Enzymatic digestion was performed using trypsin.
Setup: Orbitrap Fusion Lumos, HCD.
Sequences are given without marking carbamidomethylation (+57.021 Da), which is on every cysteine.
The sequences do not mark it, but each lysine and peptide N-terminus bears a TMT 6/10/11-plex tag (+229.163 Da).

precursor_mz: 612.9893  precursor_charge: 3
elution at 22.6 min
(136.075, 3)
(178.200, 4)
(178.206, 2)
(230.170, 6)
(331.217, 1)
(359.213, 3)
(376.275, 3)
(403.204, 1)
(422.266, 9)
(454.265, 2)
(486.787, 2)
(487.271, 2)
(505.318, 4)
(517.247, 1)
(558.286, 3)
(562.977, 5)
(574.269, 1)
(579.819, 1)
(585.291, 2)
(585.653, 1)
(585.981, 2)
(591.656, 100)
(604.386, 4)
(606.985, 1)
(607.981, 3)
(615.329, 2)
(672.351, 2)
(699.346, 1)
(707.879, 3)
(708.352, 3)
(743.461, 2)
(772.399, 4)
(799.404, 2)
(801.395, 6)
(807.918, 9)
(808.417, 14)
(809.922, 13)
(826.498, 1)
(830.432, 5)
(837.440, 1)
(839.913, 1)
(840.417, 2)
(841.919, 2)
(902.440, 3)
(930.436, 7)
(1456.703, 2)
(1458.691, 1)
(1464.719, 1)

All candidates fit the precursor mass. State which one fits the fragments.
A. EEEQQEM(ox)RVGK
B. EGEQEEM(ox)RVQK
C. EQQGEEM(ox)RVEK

(C)

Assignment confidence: confident, 99%
Peak assignments: cleaved tag 230.170, a1 331.217, b1 359.213, y1 376.275, y5-CH4SO²⁺ 422.266, y5²⁺ 454.265, b2 487.271, y2 505.318, precursor-CH4SO³⁺ 591.656, y3 604.386, precursor-H2O³⁺ 606.985, b3 615.329, b4 672.351, y4-NH3 743.461, b5 801.395, a6 902.440, b6 930.436